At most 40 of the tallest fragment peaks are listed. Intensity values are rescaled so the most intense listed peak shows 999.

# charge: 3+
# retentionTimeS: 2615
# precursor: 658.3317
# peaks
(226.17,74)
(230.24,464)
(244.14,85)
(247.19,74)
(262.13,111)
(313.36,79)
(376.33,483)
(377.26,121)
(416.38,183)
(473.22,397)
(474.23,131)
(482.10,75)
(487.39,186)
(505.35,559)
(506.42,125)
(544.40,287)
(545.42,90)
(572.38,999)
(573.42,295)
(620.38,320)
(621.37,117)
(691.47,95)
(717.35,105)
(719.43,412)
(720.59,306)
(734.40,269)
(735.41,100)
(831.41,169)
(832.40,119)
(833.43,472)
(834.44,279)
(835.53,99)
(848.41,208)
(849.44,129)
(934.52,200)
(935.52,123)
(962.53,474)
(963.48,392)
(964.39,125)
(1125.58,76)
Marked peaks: {"y_1": 376.33, "y_2": 505.35, "y_3": 620.38, "y_4": 734.40, "y_5": 848.41, "b_1": 416.38, "b_2": 473.22, "b_3": 572.38, "b_4": 719.43, "b_5": 833.43, "b_6": 962.53, "b_6^2": 482.10, "b_7": 1125.58, "y_2-H2O": 487.39, "y_4-NH3": 717.35, "y_5-NH3": 831.41, "a_3": 544.40, "a_4": 691.47, "y_1+i": 377.26, "b_2+i": 474.23, "b_3+i": 573.42, "y_3+i": 621.37, "y_4+i": 735.41, "b_5+i": 834.44, "y_5+i": 849.44}
Candidate: (tmt)-WGVFNEYNNDEK(tmt) (99%)
Modifications: a TMT 6/10/11-plex tag on the N-terminus and a TMT 6/10/11-plex tag on K12
Formula: C84[13C]8H131N19[15N]2O27
Theoretical neutral mass: 1971.9732 Da
Error: +0.0 ppm
Share of listed intensity explained: 74%
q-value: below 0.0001
From protein: Calcium-activated chloride channel regulator 1 (Clca1, Q9D7Z6)
Protein positions: 163-174
Species: Mus musculus
Residues the ladder does not order: none

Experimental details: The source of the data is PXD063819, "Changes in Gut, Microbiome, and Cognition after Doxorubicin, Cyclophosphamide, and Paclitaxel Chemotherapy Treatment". Organism(s): Mus musculus. Digestion enzyme: trypsin. Instrument for these spectra: Orbitrap Eclipse. Fragment m/z values are accurate only to about 0.5.